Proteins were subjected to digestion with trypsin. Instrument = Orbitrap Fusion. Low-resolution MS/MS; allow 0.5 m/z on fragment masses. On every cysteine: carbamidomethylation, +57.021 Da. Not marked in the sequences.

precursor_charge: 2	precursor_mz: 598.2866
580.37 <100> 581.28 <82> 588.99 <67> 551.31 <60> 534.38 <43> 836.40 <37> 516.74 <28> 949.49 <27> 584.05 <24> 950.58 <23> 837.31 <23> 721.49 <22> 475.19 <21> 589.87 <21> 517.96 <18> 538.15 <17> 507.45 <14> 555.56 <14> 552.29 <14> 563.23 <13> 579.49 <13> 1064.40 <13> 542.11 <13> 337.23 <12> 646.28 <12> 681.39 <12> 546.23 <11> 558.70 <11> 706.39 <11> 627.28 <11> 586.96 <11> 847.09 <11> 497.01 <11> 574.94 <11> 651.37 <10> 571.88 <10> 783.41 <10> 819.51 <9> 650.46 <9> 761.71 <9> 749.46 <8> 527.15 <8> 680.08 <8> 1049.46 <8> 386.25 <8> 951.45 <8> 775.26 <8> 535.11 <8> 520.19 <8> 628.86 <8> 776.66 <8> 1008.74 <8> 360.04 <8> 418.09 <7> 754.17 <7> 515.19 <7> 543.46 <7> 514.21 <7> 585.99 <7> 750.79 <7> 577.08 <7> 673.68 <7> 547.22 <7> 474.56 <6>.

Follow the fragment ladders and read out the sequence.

The precursor, m/z 598.2866 with charge state 2+, has neutral mass 1194.559 Da.

The y ions, taken from the C-terminus, build up from water plus a proton (19.018):
y ion 551.31: +532.29 = a gap (residues unknown)
y ion 650.46: +99.15 = V
y ion 721.49: +71.03 = A
y ion 836.40: +114.91 = D
y ion 949.49: +113.09 = L/I
y ion 1064.40: +114.91 = D
MH+ exceeds the last y ion by 131.17, corresponding to M

Reading from the N-terminal end, the b series starts at a proton (1.007):
b ion 360.04: +359.03 = a gap (residues unknown)
b ion 475.19: +115.15 = D
b ion 546.23: +71.04 = A
b ion 1049.46: +503.23 = a gap (residues unknown)
From the final b ion to the whole peptide (MH+ minus water): 128.10 = K/Q

b 1049.46 plus y 551.31 differs from the neutral mass plus two protons by 404.20 = a gap (residues unknown)

So far the sequence reads MDLDAV(404.20 Da)(K/Q), with masses in place of the unread parts. L = Leu or Ile.

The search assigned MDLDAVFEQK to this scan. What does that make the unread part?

FEQ weighs 404.170, for the gap of 404.20.
The peptide's calculated mass is 1194.559 Da.

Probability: 0.99
Fragment ions: 360.04 = b3; 386.25 = y3-H2O; 475.19 = b4; 546.23 = b5; 551.31 = y4; 552.29 = y4 13C; 588.99 = precursor-H2O^2; 627.28 = b6-H2O; 650.46 = y5; 721.49 = y6; 836.40 = y7; 837.31 = y7 13C; 949.49 = y8; 1049.46 = b9; 1064.40 = y9